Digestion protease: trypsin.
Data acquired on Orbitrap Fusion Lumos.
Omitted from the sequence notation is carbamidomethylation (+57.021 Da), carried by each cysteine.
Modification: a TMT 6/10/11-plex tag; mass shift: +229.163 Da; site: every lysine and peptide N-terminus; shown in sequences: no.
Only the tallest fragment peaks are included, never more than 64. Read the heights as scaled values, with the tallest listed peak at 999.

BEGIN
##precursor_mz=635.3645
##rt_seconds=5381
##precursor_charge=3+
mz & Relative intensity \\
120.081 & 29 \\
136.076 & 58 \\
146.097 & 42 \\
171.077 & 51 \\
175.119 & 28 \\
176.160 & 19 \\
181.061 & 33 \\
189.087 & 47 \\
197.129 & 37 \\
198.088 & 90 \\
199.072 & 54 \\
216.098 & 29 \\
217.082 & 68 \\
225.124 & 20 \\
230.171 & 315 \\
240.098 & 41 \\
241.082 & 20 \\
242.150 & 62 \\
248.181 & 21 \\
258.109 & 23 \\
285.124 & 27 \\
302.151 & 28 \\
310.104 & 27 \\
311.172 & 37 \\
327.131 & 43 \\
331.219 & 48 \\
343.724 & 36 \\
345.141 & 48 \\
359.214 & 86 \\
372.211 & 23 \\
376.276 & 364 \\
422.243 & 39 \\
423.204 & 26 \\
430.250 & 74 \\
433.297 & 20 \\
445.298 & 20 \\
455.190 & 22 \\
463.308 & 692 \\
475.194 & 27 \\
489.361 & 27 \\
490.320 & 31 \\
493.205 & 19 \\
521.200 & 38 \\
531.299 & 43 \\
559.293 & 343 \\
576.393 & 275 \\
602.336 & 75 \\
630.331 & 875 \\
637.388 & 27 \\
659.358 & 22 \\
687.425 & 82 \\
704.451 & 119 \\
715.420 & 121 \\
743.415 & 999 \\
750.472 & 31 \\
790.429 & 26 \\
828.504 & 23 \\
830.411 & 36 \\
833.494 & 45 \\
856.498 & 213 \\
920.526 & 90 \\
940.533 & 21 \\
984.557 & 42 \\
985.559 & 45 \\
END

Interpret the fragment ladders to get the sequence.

The precursor, m/z 635.3645 with charge state 3+, has neutral mass 1903.072 Da.

y series | from C-terminus | start H2O + H+ (19.018):
y1 376.276: +357.258 = K(+229.16)
y2 463.308: +87.032 = S
y3 576.393: +113.085 = L/I
y4 704.451: +128.058 = Q
y5 833.494: +129.043 = E
y6 920.526: +87.032 = S
Going from the last y ion to the whole peptide (MH+): 983.55 = residues not identified by this step

From the N-terminus, the b series, with one proton (1.007) as its origin:
b1 359.214: +358.207 = E with the terminal +229.16
b2 430.250: +71.036 = A
b3 559.293: +129.043 = E
b4 630.331: +71.038 = A
b5 743.415: +113.084 = L/I
b6 856.498: +113.083 = L/I
b7 984.557: +128.059 = Q

Spectrum assigned to EAEALIQSEQLSK (calc. 1903.067 Da). Caveat: nothing in these steps tells L from I.

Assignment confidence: very high, 99%
Assigned peaks: b(5) at 743.415, b(4) at 630.331, y(2) at 463.308, y(1) at 376.276, b(3) at 559.293, intact tag at 230.171, y(3) at 576.393, b(6) at 856.498, a(5) at 715.420, y(4) at 704.451, internal-QS-H2O at 198.088, y(6) at 920.526, b(1) at 359.214, y(4)-NH3 at 687.425, a(4) at 602.336, b(2) at 430.250, internal-SE at 217.082, internal-IQ at 242.150, internal-SE-H2O at 199.072, internal-QSE at 345.141, a(1) at 331.219, internal-SE-CO at 189.087, y(5) at 833.494, b(7) M+1 at 985.559, internal-QSE-H2O at 327.131, a(3) at 531.299, b(7) at 984.557, internal-EQ-H2O at 240.098, y(4)-H2O++ at 343.724, internal-QS at 216.098, internal-EQ at 258.109, a(6) at 828.504, y(2)-H2O at 445.298